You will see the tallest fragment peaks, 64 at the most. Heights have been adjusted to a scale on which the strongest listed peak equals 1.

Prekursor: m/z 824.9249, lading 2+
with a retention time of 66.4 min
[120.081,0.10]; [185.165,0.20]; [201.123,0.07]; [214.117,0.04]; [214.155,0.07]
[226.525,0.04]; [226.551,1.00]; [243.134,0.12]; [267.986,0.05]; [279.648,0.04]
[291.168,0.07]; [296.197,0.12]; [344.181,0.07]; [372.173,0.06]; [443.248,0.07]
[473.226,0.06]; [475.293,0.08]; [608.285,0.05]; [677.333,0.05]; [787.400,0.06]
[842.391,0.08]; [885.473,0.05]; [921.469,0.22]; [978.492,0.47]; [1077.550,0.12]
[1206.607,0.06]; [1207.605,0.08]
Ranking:
1) VTLEEVGPFSDGTAVK	90%
PTMs: none
Chemical formula: C73H117N17O26
Monoisotopic mass: 1647.8356 Da
Error: -0.2 ppm
Share of listed intensity explained: 43%
Bond coverage: 6 of 15
Observed mass: 1647.835 Da
Fragment annotation: 120.08 -> Imm-F, 201.12 -> b2, 296.20 -> b3-H2O, 344.18 -> int TLE, 443.25 -> b4, 473.23 -> int TLEE, 475.29 -> y5, 921.47 -> y9, 978.49 -> y10, 1077.55 -> y11, 1206.61 -> y12, 1207.61 -> y12 M+1

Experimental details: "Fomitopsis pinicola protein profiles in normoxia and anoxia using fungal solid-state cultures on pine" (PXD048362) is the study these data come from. The sample is from Fomitopsis pinicola. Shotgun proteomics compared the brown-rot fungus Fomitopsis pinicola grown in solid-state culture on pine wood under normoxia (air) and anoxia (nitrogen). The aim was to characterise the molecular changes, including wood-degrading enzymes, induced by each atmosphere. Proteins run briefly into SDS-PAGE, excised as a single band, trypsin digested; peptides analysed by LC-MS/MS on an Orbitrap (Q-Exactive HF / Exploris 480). The peptides come from proteins digested with trypsin. Instrument of acquisition: Orbitrap Exploris 480.